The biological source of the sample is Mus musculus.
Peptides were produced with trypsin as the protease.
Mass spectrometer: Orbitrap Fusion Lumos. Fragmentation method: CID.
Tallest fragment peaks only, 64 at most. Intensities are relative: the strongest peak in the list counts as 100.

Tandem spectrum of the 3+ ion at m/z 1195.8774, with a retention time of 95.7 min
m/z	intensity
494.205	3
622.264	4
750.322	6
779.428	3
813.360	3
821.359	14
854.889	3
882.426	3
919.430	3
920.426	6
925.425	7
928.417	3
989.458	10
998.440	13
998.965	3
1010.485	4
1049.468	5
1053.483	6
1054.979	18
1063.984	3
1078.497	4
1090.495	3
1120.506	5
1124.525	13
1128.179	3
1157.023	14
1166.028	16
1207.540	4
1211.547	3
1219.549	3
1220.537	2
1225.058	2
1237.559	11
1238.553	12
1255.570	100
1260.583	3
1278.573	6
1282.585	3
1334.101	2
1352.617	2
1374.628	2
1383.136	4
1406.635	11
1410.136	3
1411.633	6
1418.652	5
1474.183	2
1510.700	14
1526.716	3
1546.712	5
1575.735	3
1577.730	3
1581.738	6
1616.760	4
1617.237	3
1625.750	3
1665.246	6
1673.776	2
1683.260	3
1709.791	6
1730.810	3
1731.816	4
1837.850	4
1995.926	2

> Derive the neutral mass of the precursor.
Taking the proton mass 1.00728 off the m/z and then multiplying by 3 gives 3584.610 Da.

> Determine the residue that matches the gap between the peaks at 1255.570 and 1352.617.
The two peaks differ by 97.047; this matches proline (P), residue mass 97.053.

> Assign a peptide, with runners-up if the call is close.
1. VSAPPGSSAQQNMPPQMM[+15.9949]GGPIQASAEVAQQGTMW | 0.85
2. VSAPPGSSAQQNMPPQM[+15.9949]MGGPIQASAEVAQQGTMW | 0.15
The doubt is over which residue is modified.

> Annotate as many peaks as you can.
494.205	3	y4
622.264	4	y5
750.322	6	y6
779.428	3	unassigned
813.360	3	unassigned
821.359	14	y7
854.889	3	unassigned
882.426	3	b10
919.430	3	unassigned
920.426	6	y8
925.425	7	unassigned
928.417	3	unassigned
989.458	10	unassigned
998.440	13	unassigned
998.965	3	unassigned
1010.485	4	b11
1049.468	5	y9
1053.483	6	unassigned
1054.979	18	unassigned
1063.984	3	unassigned
1078.497	4	unassigned
1090.495	3	unassigned
1120.506	5	y10
1124.525	13	b12
1128.179	3	unassigned
1157.023	14	unassigned
1166.028	16	unassigned
1207.540	4	y11
1211.547	3	unassigned
1219.549	3	unassigned
1220.537	2	unassigned
1225.058	2	unassigned
1237.559	11	b13-H2O
1238.553	12	b13-NH3
1255.570	100	b13
1260.583	3	unassigned
1278.573	6	y12
1282.585	3	unassigned
1334.101	2	unassigned
1352.617	2	b14
1374.628	2	unassigned
1383.136	4	unassigned
1406.635	11	y13
1410.136	3	unassigned
1411.633	6	unassigned
1418.652	5	unassigned
1474.183	2	unassigned
1510.700	14	unassigned
1526.716	3	unassigned
1546.712	5	unassigned
1575.735	3	unassigned
1577.730	3	b16
1581.738	6	unassigned
1616.760	4	y15
1617.237	3	unassigned
1625.750	3	unassigned
1665.246	6	unassigned
1673.776	2	y16
1683.260	3	unassigned
1709.791	6	unassigned
1730.810	3	y17
1731.816	4	y17 M+1
1837.850	4	unassigned
1995.926	2	unassigned